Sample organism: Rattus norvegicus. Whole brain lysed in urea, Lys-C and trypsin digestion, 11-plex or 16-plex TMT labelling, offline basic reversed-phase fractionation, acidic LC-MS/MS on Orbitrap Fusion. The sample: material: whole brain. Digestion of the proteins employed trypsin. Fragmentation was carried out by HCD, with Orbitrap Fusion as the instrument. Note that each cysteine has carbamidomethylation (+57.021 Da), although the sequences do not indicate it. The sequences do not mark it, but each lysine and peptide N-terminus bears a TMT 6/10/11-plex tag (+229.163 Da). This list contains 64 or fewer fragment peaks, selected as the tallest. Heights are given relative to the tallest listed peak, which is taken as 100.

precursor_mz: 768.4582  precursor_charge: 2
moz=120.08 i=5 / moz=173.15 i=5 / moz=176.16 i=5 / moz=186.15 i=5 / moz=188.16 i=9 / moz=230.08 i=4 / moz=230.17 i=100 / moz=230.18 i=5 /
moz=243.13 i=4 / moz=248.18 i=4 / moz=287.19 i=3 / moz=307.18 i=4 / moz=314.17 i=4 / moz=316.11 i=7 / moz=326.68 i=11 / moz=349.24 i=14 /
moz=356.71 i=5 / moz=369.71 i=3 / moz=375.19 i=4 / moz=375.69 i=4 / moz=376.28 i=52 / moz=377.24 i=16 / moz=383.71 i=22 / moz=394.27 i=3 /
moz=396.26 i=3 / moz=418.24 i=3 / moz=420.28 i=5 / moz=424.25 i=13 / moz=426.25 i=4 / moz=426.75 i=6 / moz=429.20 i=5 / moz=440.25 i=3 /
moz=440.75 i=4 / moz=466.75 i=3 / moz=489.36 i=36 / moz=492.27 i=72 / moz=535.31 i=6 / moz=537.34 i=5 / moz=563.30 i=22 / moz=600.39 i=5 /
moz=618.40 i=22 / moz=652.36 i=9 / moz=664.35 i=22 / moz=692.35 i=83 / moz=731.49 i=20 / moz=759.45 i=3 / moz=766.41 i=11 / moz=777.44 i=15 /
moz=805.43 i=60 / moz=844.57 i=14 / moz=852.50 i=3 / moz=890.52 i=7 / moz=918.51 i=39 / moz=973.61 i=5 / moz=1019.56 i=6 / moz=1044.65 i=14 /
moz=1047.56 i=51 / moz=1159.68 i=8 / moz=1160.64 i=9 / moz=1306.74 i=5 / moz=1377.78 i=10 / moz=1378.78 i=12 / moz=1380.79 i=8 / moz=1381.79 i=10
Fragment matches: {"376.28": "y1 +K", "489.36": "y2 +I", "618.40": "y3 +E", "731.49": "y4 +L", "844.57": "y5 +L", "973.61": "y6 +E", "1044.65": "y7 +A", "1159.68": "y8 +D", "377.24": "b1 +F", "492.27": "b2 +D", "563.30": "b3 +A", "692.35": "b4 +E", "805.43": "b5 +L", "918.51": "b6 +L", "1047.56": "b7 +E", "1160.64": "b8 +I", "600.39": "y3-H2O", "349.24": "a1", "535.31": "a3", "664.35": "a4", "777.44": "a5", "890.52": "a6", "1019.56": "a7", "759.45": "precursor-H2O++", "243.13": "int. EL", "314.17": "int. AEL", "316.11": "int. DAE", "429.20": "int. DAEL", "120.08": "immonium F", "230.17": "cleaved tag"}
Proposed peptide: FDAELLEIK
Assignment confidence: 99%
Molecular formula: C66[13C]8H120N12[15N]2O20
Calculated monoisotopic mass: 1534.9012 Da
Error: +0.4 ppm
Cleavages seen: 8 of 8
From protein: RWD domain-containing protein 1 (Rwdd1, Q99ND9)
Location: 158-166
Taxon: Rattus norvegicus
Residues the ladder does not order: none